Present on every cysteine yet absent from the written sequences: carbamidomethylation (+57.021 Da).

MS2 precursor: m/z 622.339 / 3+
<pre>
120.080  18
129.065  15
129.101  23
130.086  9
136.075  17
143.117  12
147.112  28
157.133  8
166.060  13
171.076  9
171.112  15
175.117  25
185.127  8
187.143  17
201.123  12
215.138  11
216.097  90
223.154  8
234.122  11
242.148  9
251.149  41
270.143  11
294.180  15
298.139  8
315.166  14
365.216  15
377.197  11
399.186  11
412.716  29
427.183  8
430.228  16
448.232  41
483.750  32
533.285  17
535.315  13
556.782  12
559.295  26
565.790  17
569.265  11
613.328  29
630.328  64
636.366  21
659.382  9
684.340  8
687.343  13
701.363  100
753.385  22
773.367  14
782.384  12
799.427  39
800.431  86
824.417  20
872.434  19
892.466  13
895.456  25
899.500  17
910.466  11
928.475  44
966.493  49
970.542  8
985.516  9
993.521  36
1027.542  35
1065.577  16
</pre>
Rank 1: IPNSQAAAAAAVVAAQQQR
Certainty: 0.99
Alternative assignments: -
PTMs: none
Elemental formula: C78H133N27O26
Protein match: BAT2 N-terminal domain-containing protein (CELE_F52G3.1, Q9GZI0)
Position in protein: 911-929
Residues whose order the peaks leave open: I1-A8
What each peak is:
ion	m/z
y6+	701.363
y7+	800.431
y5+	630.328
b11+	966.493
y4+	559.295
b10+	895.456
y1+	175.117
b8+	753.385
b9+	824.417
y8+	899.500
int. PNSQAA	569.265
int. AAV	242.148
y9+	970.542
y6-NH3+	684.340

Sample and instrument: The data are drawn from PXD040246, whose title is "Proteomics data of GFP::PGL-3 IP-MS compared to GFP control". Source species: Caenorhabditis elegans. Sample conditions: material: embryos; treatment: heat stress (26 °C); extract: GFP-Trap immunoprecipitation. Protease used: trypsin. How were the spectra acquired? On Orbitrap Exploris 480, using HCD.